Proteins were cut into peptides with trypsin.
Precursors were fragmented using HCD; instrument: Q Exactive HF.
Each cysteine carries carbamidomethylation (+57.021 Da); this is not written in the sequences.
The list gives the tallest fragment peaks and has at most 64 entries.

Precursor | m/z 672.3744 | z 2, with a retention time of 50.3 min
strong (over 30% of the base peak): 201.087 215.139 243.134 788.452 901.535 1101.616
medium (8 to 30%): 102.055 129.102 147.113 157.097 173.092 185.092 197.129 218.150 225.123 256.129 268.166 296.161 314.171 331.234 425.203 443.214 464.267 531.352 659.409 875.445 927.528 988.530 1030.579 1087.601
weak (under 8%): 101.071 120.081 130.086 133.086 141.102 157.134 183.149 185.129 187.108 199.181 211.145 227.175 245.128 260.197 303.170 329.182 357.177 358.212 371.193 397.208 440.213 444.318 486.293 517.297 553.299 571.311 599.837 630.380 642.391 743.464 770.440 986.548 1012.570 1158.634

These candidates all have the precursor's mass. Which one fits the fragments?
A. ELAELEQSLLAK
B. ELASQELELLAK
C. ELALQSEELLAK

ELAELEQSLLAK, listed as A.

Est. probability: 0.99
Interpreted peaks:
m/z 147.113: y1
m/z 218.150: y2
m/z 331.234: y3
m/z 444.318: y4
m/z 531.352: y5
m/z 659.409: y6
m/z 788.452: y7
m/z 901.535: y8
m/z 1030.579: y9
m/z 1101.616: y10
m/z 243.134: b2
m/z 314.171: b3
m/z 443.214: b4
m/z 129.102: y1-H2O
m/z 130.086: y1-NH3
m/z 770.440: y7-H2O
m/z 1012.570: y9-H2O
m/z 225.123: b2-H2O
m/z 296.161: b3-H2O
m/z 425.203: b4-H2O
m/z 102.055: a1
m/z 215.139: a2
m/z 157.134: internal-LA-CO
m/z 173.092: internal-AE-CO
m/z 185.129: internal-LA
m/z 199.181: internal-LL-CO
m/z 201.087: internal-AE
m/z 227.175: internal-LL
m/z 329.182: internal-QSL
m/z 371.193: internal-LEQ
m/z 101.071: imm. Q